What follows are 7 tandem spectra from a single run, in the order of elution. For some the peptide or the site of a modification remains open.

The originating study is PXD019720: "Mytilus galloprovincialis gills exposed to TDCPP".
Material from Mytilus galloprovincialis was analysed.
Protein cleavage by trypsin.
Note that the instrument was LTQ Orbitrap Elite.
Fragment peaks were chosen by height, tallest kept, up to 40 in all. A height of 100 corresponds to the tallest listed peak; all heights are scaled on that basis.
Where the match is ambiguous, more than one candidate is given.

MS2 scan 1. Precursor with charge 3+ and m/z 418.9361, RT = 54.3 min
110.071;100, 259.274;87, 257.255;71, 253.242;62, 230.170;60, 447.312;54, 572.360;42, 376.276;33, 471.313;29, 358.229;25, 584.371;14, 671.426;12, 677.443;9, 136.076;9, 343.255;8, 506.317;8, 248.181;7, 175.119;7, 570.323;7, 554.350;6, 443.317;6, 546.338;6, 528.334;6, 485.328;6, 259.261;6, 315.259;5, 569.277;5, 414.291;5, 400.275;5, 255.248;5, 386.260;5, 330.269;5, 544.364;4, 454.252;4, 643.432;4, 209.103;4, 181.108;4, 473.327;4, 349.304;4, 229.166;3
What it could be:
1. [TMT6plex]-QLTVHAK[TMT6plex], 90%
Explained intensity: 53%
Peak assignments:
110.071;100 immonium H, 259.274;87 n/a, 257.255;71 n/a, 253.242;62 n/a, 230.170;60 intact tag, 447.312;54 y(2), 572.360;42 b(3), 376.276;33 y(1), 471.313;29 b(2), 358.229;25 b(1), 584.371;14 y(3), 671.426;12 b(4), 677.443;9 n/a, 136.076;9 n/a, 343.255;8 n/a, 506.317;8 n/a, 248.181;7 n/a, 175.119;7 n/a, 570.323;7 n/a, 554.350;6 b(3)-18, 443.317;6 a(2), 546.338;6 n/a, 528.334;6 n/a, 485.328;6 n/a, 259.261;6 n/a, 315.259;5 n/a, 569.277;5 n/a, 414.291;5 n/a, 400.275;5 n/a, 255.248;5 n/a, 386.260;5 n/a, 330.269;5 n/a, 544.364;4 a(3), 454.252;4 n/a, 643.432;4 a(4), 209.103;4 int(HA), 181.108;4 int(HA-28), 473.327;4 n/a, 349.304;4 n/a, 229.166;3 n/a

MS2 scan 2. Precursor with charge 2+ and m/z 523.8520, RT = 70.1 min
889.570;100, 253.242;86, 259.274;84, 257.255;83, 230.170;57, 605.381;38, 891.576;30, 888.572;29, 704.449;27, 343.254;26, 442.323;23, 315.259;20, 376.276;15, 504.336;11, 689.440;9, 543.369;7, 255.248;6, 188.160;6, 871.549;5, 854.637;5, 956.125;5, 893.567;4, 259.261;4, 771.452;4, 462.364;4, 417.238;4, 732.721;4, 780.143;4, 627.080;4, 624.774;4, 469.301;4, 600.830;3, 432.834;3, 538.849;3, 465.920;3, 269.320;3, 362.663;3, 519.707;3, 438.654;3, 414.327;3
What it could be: not identified

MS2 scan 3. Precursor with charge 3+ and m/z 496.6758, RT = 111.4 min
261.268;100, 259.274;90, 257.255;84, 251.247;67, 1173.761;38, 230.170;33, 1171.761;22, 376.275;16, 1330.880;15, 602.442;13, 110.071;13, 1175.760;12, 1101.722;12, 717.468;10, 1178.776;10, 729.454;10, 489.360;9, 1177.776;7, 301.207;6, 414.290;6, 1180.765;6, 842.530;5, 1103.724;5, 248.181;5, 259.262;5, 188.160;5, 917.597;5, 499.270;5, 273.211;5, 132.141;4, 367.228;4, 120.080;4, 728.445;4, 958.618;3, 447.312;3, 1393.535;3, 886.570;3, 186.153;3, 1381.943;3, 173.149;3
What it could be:
1. [TMT6plex]-AIK[TMT6plex]DILK[TMT6plex], 70%
2. [TMT6plex]-ALK[TMT6plex]DILK[TMT6plex], 20%
I/L variants: identical fragment masses.
Peak assignments for the leading candidate:
261.268;100 n/a, 259.274;90 n/a, 257.255;84 n/a, 251.247;67 n/a, 1173.761;38 n/a, 230.170;33 intact tag, 1171.761;22 n/a, 376.275;16 y(1), 1330.880;15 n/a, 602.442;13 y(3), 110.071;13 n/a, 1175.760;12 n/a, 1101.722;12 n/a, 717.468;10 y(4), 1178.776;10 n/a, 729.454;10 n/a, 489.360;9 y(2), 1177.776;7 n/a, 301.207;6 b(1), 414.290;6 b(2), 1180.765;6 n/a, 842.530;5 n/a, 1103.724;5 n/a, 248.181;5 n/a, 259.262;5 n/a, 188.160;5 n/a, 917.597;5 n/a, 499.270;5 n/a, 273.211;5 a(1), 132.141;4 n/a, 367.228;4 n/a, 120.080;4 n/a, 728.445;4 n/a, 958.618;3 n/a, 447.312;3 n/a, 1393.535;3 n/a, 886.570;3 b(4), 186.153;3 n/a, 1381.943;3 n/a, 173.149;3 n/a

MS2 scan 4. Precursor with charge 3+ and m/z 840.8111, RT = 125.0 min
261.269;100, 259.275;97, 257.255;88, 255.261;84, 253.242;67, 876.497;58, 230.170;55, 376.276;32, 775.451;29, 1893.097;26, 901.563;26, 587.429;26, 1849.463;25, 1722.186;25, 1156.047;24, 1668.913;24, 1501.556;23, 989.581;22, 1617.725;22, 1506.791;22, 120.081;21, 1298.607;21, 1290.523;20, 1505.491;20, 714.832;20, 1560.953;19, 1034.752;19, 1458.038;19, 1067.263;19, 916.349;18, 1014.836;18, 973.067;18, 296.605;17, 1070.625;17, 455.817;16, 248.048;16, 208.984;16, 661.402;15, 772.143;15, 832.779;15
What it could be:
1. [TMT6plex]-K[TMT6plex]WQIQAC[Carbamidomethyl]SALTNEGVK[TMT6plex], 95%
Explained intensity: 23% | Protein's organism: Mytilus galloprovincialis
Peak assignments:
261.269;100 n/a, 259.275;97 n/a, 257.255;88 n/a, 255.261;84 n/a, 253.242;67 n/a, 876.497;58 y(6), 230.170;55 intact tag, 376.276;32 y(1), 775.451;29 y(5), 1893.097;26 n/a, 901.563;26 b(3), 587.429;26 b(1), 1849.463;25 n/a, 1722.186;25 n/a, 1156.047;24 n/a, 1668.913;24 n/a, 1501.556;23 n/a, 989.581;22 y(7), 1617.725;22 n/a, 1506.791;22 y(12), 120.081;21 n/a, 1298.607;21 n/a, 1290.523;20 n/a, 1505.491;20 n/a, 714.832;20 n/a, 1560.953;19 n/a, 1034.752;19 n/a, 1458.038;19 n/a, 1067.263;19 n/a, 916.349;18 n/a, 1014.836;18 n/a, 973.067;18 n/a, 296.605;17 n/a, 1070.625;17 n/a, 455.817;16 n/a, 248.048;16 n/a, 208.984;16 n/a, 661.402;15 y(4), 772.143;15 n/a, 832.779;15 n/a

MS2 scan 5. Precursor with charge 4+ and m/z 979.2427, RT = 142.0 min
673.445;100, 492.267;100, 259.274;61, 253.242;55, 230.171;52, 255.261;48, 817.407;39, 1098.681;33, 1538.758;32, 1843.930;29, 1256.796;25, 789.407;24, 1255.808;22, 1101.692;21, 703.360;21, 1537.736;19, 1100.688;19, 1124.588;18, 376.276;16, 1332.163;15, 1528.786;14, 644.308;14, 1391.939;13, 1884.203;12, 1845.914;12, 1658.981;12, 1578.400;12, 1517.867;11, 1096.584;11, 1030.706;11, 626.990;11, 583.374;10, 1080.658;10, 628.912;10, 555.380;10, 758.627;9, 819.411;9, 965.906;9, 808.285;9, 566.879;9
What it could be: no confident match

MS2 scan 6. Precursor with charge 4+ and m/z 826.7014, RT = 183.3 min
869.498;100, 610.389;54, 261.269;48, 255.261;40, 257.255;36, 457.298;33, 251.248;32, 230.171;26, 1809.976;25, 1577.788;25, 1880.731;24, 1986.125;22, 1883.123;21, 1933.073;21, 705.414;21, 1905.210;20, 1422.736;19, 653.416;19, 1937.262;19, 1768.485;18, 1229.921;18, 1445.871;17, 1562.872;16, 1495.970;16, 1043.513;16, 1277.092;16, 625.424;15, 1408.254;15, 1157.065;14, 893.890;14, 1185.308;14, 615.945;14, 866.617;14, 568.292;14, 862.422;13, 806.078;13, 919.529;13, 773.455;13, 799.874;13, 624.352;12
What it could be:
1. [TMT6plex]-GLGPVTDLLTEETINVQWHTPYPHK[TMT6plex], 80%
Peak assignments:
869.498;100 b(7), 610.389;54 y(3), 261.269;48 n/a, 255.261;40 n/a, 257.255;36 n/a, 457.298;33 b(3), 251.248;32 n/a, 230.171;26 intact tag, 1809.976;25 n/a, 1577.788;25 n/a, 1880.731;24 n/a, 1986.125;22 n/a, 1883.123;21 n/a, 1933.073;21 n/a, 705.414;21 n/a, 1905.210;20 n/a, 1422.736;19 y(9), 653.416;19 b(5), 1937.262;19 n/a, 1768.485;18 n/a, 1229.921;18 n/a, 1445.871;17 n/a, 1562.872;16 n/a, 1495.970;16 n/a, 1043.513;16 n/a, 1277.092;16 n/a, 625.424;15 a(5), 1408.254;15 n/a, 1157.065;14 n/a, 893.890;14 n/a, 1185.308;14 n/a, 615.945;14 n/a, 866.617;14 n/a, 568.292;14 n/a, 862.422;13 n/a, 806.078;13 n/a, 919.529;13 n/a, 773.455;13 y(4), 799.874;13 n/a, 624.352;12 n/a

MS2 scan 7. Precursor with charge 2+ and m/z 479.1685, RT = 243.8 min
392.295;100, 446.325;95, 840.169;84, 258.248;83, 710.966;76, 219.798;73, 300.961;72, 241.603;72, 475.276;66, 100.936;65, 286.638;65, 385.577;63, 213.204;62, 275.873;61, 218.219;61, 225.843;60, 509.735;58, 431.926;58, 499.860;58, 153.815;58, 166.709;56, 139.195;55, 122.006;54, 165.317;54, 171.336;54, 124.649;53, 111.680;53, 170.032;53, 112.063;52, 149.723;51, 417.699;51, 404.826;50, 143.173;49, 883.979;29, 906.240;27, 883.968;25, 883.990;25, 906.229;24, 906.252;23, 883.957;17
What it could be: unknown